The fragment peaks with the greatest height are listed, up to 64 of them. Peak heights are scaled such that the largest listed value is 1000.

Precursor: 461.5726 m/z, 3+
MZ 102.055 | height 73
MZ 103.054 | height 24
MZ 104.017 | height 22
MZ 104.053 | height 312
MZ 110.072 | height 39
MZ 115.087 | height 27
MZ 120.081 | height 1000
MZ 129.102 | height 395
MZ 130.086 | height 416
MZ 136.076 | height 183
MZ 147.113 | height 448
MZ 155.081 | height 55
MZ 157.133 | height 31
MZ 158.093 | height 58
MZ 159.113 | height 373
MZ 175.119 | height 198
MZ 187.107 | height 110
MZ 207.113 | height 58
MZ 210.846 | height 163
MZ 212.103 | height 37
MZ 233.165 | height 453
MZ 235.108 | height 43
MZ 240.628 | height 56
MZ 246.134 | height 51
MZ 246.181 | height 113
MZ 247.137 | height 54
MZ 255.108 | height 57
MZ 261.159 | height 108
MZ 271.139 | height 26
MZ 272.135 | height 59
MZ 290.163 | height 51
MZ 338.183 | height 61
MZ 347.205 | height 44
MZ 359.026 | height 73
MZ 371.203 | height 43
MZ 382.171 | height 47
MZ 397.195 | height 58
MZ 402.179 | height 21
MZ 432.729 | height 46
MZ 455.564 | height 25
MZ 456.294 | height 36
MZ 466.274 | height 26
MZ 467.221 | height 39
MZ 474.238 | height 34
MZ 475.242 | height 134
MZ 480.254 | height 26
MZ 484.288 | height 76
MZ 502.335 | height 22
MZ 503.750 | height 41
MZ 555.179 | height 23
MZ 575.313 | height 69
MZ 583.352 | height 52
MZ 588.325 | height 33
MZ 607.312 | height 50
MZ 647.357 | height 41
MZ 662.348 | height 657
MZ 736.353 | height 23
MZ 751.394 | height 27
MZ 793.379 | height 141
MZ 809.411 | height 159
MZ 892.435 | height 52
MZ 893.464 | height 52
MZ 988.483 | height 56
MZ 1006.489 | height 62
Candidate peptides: {"DRVLVEGVNMVK plus an aluminium ion in place of three protons (+23.958 Da), site not determined": 0.90}
Observed mass: 1381.696 Da
Ions assigned: 104.053 is M immonium, 129.102 is y1-H2O, 130.086 is y1-NH3, 147.113 is y1, 246.134 is y4^2+, 246.181 is y2, 255.108 is b2-NH3, 271.139 is int. GVN, 272.135 is b2, 371.203 is b3, 397.195 is b7^2+, 402.179 is int. GVNM, 455.564 is p-H2O^3+, 456.294 is a4, 466.274 is b4-H2O, 474.238 is y4-NH3, 484.288 is b4, 503.750 is b9^2+, 583.352 is b5, 647.357 is y6, 736.353 is b6, 793.379 is b7, 892.435 is b8, 988.483 is b9-H2O, 1006.489 is b9

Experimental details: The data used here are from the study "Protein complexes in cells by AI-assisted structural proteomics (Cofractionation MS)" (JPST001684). Taxon: Bacillus subtilis subsp. subtilis str. 168. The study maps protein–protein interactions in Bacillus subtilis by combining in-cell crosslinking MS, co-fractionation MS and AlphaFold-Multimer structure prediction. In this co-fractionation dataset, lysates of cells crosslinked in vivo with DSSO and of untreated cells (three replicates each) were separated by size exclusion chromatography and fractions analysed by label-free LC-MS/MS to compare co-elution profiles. The sample: strain: 168. Peptides were produced with trypsin as the protease. The experiment used Q Exactive as its mass spectrometer.